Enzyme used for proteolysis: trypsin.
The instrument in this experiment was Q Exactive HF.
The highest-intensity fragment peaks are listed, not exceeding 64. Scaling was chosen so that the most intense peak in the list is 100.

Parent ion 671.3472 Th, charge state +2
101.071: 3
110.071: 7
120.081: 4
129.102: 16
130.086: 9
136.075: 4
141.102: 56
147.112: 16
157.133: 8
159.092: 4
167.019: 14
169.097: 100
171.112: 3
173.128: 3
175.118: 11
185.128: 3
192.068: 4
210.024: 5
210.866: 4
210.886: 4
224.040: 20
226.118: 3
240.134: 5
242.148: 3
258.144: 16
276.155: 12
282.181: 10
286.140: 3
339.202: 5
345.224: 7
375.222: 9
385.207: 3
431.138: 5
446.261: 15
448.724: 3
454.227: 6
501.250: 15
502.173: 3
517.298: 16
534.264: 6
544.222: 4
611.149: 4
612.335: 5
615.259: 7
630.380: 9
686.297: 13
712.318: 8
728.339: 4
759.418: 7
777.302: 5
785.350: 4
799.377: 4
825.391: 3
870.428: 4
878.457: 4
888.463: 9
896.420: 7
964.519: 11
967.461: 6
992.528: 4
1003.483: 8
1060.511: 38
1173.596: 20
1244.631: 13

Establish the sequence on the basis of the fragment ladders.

Precursor record: m/z 671.3472 | charge 2+ | neutral mass 1340.680 Da.

The y-ion series, read from the C-terminus, with a start of 19.018 (water plus a proton):
y1 147.112: +128.094 = K
y2 276.155: +129.043 = E
y3 375.222: +99.067 = V
y4 446.261: +71.039 = A
y5 517.298: +71.037 = A
y6 630.380: +113.082 = L/I
y7 759.418: +129.038 = E
y8 888.463: +129.045 = E
y9 1003.483: +115.020 = D
y10 1060.511: +57.028 = G
y11 1173.596: +113.085 = L/I
y12 1244.631: +71.035 = A
The whole peptide (MH+) lies 97.06 above the last y ion, matching P

Reading from the N-terminal end, the b series starts at a proton (1.007):
b2 169.097: +168.090 = a gap consistent with A + P
b3 282.181: +113.084 = L/I
b4 339.202: +57.021 = G
b5 454.227: +115.025 = D
b7 712.318: +258.091 = tentatively E + E
b8 825.391: +113.073 = L/I
b10 967.461: +142.070 = tentatively A + A
How far from the last b ion to MH+ minus water? 356.22 = residues left unassigned

The peptide PAIGDEEIAAVEK is the match, with a theoretical mass of 1340.682 Da. The steps do not tell L from I, so the letters chosen there are not shown by the ladders.

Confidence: 99%
Fragment ions:
y1	147.112
y2	276.155
y3	375.222
y4	446.261
y5	517.298
y6	630.380
y7	759.418
y8	888.463
y9	1003.483
y10	1060.511
y11	1173.596
y12	1244.631
b2	169.097
b3	282.181
b4	339.202
b5	454.227
b7	712.318
b8	825.391
b10	967.461
y1-H2O	129.102
y1-NH3	130.086
y2-H2O	258.144
a2	141.102
internal AI-CO	157.133
internal IG	171.112
internal AI	185.128
internal AIG	242.148
internal IGD	286.140
internal EIAA	385.207
internal GDEE	431.138